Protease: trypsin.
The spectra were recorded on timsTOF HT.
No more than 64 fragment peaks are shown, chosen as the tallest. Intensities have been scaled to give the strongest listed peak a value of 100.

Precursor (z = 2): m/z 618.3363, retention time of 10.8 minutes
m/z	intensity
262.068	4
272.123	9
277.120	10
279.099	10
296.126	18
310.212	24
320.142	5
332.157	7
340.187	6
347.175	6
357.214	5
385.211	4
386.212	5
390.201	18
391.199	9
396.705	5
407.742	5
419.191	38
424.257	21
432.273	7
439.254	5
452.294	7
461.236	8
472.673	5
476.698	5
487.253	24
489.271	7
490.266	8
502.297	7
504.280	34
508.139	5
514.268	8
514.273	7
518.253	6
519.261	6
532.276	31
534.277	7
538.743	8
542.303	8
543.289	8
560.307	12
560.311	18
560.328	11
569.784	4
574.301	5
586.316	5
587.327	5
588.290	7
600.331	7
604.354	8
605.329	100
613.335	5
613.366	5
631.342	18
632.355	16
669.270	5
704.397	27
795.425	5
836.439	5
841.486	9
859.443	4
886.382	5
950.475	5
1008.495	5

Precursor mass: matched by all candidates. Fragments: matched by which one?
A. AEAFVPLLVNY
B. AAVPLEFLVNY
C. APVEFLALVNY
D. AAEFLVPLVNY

Option D. In terms of matched b and y ions, the counts are 5 for A, 3 for B, 2 for C and 8 for D.

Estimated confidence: 0.99
Fragment matches: [(296.126, "y2 +NY"), (605.329, "y5 +PLV"), (704.397, "y6 +V"), (272.123, "b3 +AAE"), (419.191, "b4 +F"), (532.276, "b5 +L"), (631.342, "b6 +V"), (841.486, "b8 +PL"), (279.099, "y2-NH3"), (490.266, "y4-H2O"), (514.268, "b5-H2O"), (613.335, "b6-H2O"), (391.199, "a4"), (504.280, "a5"), (310.212, "internal LVP"), (390.201, "internal EFL"), (424.257, "internal PLVN"), (461.236, "internal AEFL"), (489.271, "internal EFLV")]